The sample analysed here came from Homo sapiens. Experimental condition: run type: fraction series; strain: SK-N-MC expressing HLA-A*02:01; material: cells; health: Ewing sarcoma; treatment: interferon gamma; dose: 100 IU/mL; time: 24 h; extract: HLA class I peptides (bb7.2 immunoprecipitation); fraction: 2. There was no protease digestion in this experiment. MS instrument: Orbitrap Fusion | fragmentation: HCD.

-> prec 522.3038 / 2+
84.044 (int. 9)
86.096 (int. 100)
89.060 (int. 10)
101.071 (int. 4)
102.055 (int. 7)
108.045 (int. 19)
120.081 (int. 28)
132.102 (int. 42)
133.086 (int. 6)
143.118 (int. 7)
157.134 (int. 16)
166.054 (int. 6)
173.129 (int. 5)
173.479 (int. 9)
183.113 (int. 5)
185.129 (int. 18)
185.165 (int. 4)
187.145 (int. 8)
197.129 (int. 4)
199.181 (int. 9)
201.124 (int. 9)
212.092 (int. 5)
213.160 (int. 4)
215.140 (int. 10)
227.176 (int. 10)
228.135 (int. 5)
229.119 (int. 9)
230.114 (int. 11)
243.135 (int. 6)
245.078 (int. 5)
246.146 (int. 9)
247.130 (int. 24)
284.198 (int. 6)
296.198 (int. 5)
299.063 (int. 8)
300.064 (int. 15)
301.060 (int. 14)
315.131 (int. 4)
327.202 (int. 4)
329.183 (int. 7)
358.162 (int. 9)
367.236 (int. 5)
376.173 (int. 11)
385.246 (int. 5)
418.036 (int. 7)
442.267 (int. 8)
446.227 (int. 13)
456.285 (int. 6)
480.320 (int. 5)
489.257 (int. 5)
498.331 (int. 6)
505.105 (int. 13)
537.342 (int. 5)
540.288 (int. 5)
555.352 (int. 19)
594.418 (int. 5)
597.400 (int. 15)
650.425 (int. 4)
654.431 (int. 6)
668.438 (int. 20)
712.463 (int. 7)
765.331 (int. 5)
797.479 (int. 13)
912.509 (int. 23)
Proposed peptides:
#1 TLVQILEDL (0.65)
#2 AIKEIIEDI (0.30)
Different peptides fit this precursor.
Observed mass: 1042.593 Da
Peak assignments (top candidate): [(132.102, "y1"), (247.130, "y2"), (376.173, "y3"), (489.257, "y4"), (215.140, "b2"), (442.267, "b4"), (555.352, "b5"), (668.438, "b6"), (797.479, "b7"), (912.509, "b8"), (229.119, "y2-18"), (358.162, "y3-18"), (197.129, "b2-18"), (296.198, "b3-18"), (537.342, "b5-18"), (650.425, "b6-18"), (187.145, "a2"), (185.165, "internal LV-28"), (199.181, "internal IL-28"), (213.160, "internal LV"), (227.176, "internal IL"), (228.135, "internal VQ"), (243.135, "internal LE"), (245.078, "internal ED"), (84.044, "Imm-E-18"), (86.096, "Imm-L/I"), (101.071, "Imm-Q"), (102.055, "Imm-E")]
Likely also present: ALVTLVAENL [z=2] - b2 185.129, y2 246.146, b3 284.198, b4 385.246, y4 446.227, b5 498.331, b6 597.400